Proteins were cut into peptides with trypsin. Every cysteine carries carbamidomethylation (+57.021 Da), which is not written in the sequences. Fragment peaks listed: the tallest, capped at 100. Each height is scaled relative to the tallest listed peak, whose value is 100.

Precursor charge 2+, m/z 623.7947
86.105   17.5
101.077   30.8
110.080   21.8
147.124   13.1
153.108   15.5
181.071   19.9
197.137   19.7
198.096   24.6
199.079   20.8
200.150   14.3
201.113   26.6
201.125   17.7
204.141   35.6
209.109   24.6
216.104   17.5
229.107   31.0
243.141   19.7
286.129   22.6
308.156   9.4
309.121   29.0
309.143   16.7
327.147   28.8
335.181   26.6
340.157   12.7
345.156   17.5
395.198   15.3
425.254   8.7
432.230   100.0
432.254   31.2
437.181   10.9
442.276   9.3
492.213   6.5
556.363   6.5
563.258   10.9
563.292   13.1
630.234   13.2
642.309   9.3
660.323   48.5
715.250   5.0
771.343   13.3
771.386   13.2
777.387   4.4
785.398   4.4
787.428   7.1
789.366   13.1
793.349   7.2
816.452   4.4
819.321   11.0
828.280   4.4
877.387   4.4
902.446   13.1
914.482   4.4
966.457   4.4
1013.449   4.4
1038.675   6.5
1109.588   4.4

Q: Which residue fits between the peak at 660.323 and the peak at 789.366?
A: A residue mass of 129.043, that of glutamate (E), matches the observed gap of 129.043.

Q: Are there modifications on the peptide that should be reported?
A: Nope.

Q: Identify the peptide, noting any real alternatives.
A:
- ESQLEPMPMGK [99%]

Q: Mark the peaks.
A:
  335.181 y3
  432.230 y4
  563.258 y5
  660.323 y6
  789.366 y7
  902.446 y8
  771.343 y7-H2O

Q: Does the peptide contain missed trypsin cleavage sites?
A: No missed sites.

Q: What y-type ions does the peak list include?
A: y3, y4, y5, y6, y7 and y8.